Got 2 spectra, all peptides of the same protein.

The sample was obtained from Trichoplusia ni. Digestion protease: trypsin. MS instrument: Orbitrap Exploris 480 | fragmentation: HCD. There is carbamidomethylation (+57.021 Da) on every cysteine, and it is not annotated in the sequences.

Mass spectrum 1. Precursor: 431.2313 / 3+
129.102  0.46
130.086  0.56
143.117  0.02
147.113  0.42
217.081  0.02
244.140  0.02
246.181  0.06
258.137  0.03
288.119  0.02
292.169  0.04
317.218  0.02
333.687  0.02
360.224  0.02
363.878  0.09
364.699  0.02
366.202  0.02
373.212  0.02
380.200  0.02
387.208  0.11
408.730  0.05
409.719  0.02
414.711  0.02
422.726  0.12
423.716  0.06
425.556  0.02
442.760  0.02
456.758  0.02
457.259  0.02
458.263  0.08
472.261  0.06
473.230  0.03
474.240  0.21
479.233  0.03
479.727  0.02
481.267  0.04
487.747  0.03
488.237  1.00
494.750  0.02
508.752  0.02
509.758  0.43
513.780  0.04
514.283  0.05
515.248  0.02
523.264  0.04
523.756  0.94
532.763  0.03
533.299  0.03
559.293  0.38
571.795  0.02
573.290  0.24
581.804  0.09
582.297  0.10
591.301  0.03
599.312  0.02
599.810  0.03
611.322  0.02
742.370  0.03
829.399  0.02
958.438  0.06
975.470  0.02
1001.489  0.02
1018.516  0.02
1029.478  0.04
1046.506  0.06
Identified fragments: 129.102 [y1-H2O], 130.086 [y1-NH3], 147.113 [y1], 217.081 [int. SE], 246.181 [y2], 258.137 [b4²⁺], 288.119 [int. SEA], 317.218 [y3], 363.878 [y9³⁺], 380.200 [b6²⁺], 414.711 [b7-H2O²⁺], 423.716 [b7²⁺], 425.556 [prec-NH3³⁺], 479.233 [b8-H2O²⁺], 479.727 [b8-NH3²⁺], 488.237 [b8²⁺], 523.756 [b9²⁺], 573.290 [b10²⁺], 611.322 [b5-NH3], 742.370 [b6-NH3], 829.399 [b7-NH3], 958.438 [b8-NH3], 975.470 [b8], 1018.516 [a9], 1029.478 [b9-NH3], 1046.506 [b9]
ID: SDRRLMSEAVK, probability 99%

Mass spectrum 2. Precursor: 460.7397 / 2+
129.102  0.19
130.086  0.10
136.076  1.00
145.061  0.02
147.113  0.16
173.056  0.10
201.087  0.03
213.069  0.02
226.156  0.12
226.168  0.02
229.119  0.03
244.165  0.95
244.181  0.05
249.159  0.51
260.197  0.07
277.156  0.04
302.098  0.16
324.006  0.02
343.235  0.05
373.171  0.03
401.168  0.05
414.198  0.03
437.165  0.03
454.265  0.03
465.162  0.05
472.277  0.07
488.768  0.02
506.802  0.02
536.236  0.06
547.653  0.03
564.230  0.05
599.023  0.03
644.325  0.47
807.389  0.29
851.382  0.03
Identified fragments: 129.102 [y1-H2O], 130.086 [y1-NH3], 136.076 [imm(Y)], 145.061 [int. GD-CO], 147.113 [y1], 173.056 [int. GD], 226.156 [y2-H2O], 229.119 [int. EV], 244.165 [y2], 249.159 [a2], 277.156 [b2], 302.098 [int. GDE], 343.235 [y3], 401.168 [int. GDEV], 454.265 [y4-H2O], 465.162 [int. YGDE], 472.277 [y4], 644.325 [y6], 807.389 [y7]
ID: LYGDEVPK, probability 99%

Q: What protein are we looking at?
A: E3 ubiquitin-protein ligase RBBP6 isoform X1 (LOC113491973, A0A7E5V9P8).